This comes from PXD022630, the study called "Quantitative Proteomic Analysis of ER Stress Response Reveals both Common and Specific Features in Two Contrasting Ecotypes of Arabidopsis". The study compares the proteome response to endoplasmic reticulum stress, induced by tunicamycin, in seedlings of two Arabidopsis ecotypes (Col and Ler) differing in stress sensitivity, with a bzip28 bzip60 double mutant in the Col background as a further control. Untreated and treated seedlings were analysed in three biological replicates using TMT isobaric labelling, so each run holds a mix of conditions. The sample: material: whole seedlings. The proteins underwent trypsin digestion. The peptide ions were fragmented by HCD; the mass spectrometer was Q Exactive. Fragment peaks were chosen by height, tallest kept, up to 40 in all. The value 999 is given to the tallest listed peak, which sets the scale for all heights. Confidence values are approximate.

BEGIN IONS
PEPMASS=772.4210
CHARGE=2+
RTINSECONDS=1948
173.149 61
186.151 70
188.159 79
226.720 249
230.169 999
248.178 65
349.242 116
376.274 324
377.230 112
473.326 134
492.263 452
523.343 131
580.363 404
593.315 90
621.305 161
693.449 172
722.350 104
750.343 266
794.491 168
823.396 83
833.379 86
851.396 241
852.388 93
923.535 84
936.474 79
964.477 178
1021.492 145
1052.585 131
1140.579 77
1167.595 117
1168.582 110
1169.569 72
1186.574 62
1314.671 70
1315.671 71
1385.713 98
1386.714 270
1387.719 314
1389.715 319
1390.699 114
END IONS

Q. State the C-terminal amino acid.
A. K = lysine.

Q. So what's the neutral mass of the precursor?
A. 1542.827 Da, i.e. (m/z − 1.00728) × 2.

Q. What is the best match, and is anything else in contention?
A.
* (+229.16)-FDEETLGFK(+229.16) (confidence 0.99)

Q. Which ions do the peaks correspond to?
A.
* 376.27 = y1
* 523.34 = y2
* 580.36 = y3
* 693.45 = y4
* 794.49 = y5
* 923.54 = y6
* 1052.59 = y7
* 1167.60 = y8
* 377.23 = b1
* 492.26 = b2
* 621.31 = b3
* 750.34 = b4
* 851.40 = b5
* 964.48 = b6
* 1021.49 = b7
* 1168.58 = b8
* 833.38 = b5-H2O
* 349.24 = a1
* 593.32 = a3
* 722.35 = a4
* 823.40 = a5
* 936.47 = a6
* 1140.58 = a8
* 230.17 = cleaved tag
* 852.39 = b5 M+1
* 1169.57 = b8 M+1

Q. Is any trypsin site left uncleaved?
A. Count: 0.

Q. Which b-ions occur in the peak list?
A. b1, b2, b3, b4, b5, b6, b7 and b8.